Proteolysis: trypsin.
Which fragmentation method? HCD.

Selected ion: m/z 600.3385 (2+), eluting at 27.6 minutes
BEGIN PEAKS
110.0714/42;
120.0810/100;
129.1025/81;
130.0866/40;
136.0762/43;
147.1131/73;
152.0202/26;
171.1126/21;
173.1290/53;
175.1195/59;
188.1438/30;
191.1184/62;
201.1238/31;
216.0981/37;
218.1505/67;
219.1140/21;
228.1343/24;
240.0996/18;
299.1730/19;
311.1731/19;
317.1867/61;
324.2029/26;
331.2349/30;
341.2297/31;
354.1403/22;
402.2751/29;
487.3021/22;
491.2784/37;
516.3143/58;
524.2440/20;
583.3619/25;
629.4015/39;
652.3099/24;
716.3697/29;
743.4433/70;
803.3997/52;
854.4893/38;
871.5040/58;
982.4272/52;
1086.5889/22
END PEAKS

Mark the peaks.
147.1131 (y1), 218.1505 (y2), 331.2349 (y3), 402.2751 (y4), 516.3143 (y5), 629.4015 (y6), 743.4433 (y7), 871.5040 (y8), 1086.5889 (y10), 201.1238 (b2), 129.1025 (y1-H2O), 130.0866 (y1-NH3), 311.1731 (b3-H2O), 173.1290 (a2), 299.1730 (internal LNA)

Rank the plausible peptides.
LSQQNLNALAK (confidence 99%)

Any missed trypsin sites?
No, none.

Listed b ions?
b2.

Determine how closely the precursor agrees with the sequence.
By calculation the m/z is 600.3408, which means an error of -3.8 ppm.

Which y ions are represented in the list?
y1, y2, y3, y4, y5, y6, y7, y8 and y10.